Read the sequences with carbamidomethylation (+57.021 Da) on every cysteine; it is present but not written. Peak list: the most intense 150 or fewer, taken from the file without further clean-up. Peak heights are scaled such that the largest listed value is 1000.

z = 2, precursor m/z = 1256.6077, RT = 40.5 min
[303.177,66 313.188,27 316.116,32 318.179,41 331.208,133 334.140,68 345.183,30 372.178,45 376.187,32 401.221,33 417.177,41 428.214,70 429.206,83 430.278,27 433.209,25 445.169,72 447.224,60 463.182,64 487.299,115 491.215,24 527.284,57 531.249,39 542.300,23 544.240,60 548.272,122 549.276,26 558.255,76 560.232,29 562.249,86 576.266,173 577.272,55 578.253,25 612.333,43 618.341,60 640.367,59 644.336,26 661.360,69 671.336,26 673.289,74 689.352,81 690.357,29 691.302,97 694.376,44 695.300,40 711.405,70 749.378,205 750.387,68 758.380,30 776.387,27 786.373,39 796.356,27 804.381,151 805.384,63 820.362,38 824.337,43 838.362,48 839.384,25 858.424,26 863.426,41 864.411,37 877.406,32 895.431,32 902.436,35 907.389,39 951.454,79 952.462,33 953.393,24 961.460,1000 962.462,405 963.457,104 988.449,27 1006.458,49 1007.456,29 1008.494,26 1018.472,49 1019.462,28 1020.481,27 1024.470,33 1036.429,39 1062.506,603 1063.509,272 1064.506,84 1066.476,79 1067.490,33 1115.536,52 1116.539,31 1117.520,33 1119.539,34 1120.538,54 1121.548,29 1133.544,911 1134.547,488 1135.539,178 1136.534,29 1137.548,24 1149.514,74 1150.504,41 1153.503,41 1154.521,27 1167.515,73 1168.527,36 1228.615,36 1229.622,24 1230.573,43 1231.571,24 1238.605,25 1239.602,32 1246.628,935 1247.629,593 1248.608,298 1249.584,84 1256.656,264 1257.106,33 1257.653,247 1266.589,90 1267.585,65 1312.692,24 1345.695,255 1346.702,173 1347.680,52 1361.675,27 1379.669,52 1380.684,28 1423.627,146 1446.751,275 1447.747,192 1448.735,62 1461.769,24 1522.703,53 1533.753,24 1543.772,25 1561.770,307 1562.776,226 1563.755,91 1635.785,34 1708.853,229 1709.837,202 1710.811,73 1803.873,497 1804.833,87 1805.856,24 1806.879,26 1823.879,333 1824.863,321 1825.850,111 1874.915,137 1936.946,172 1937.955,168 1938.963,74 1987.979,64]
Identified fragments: 331.21 y3, 430.28 y4, 487.30 y5, 618.34 y6, 749.38 y7, 864.41 y8, 961.46 y9, 1062.51 y10, 1133.54 y11, 1246.63 y12, 1345.70 y13, 1446.75 y14, 1561.77 y15, 1708.85 y16, 1823.88 y17, 1936.95 y18, 372.18 b3, 576.27 b5, 689.35 b6, 804.38 b7, 951.45 b8, 1066.48 b9, 1167.52 b10, 1266.59 b11, 1379.67 b12, 1115.54 y11-18, 1228.62 y12-18, 1543.77 y15-18, 558.26 b5-18, 671.34 b6-18, 786.37 b7-18, 1149.51 b10-18, 1361.68 b12-18, 1533.75 b14-18, 548.27 a5, 661.36 a6, 776.39 a7, 313.19 GVVG internal, 316.12 EEG internal, 318.18 GFL internal, 334.14 EGF internal, 376.19 FLD internal, 433.21 GFLD internal, 447.22 EGFL internal, 463.18 EEGF internal, 491.22 LDFD internal, 549.28 a5 13C, 577.27 b5 13C, 690.36 b6 13C, 750.39 y7 13C, 805.38 b7 13C, 952.46 b8 13C, 962.46 y9 13C, 963.46 y9 13C2, 1063.51 y10 13C, 1064.51 y10 13C2, 1116.54 y11-18 13C, 1134.55 y11 13C, 1168.53 b10 13C, 1229.62 y12-18 13C, 1247.63 y12 13C, 1267.59 b11 13C, 1346.70 y13 13C, 1380.68 b12 13C, 1447.75 y14 13C, 1562.78 y15 13C, 1937.96 y18 13C, 1938.96 y18 13C2
Rank 1: IEEGFLDFDTVIATPDMMGVVGR
Estimated probability: 99%
Formula: C111H174N26O36S2
Monoisotopic mass: 2511.2025 Da
Explained intensity: 66%
Bond coverage: 17 of 22
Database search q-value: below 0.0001
Protein's organism: Myxococcus xanthus
Neutral mass: 2511.201 Da

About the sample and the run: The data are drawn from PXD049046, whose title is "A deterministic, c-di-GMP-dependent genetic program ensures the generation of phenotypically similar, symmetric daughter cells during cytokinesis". The sample is from Myxococcus xanthus. Conditions of this sample: material: cells; treatment: biotin 100 µM and cephalexin 35 µg/ml; time: 4 h; medium: 1% CTT liquid medium; extract: streptavidin enrichment of biotinylated proteins, on-bead tryptic digest. The digesting enzyme was trypsin. The spectra come from Orbitrap Exploris 480, and fragmentation was by HCD.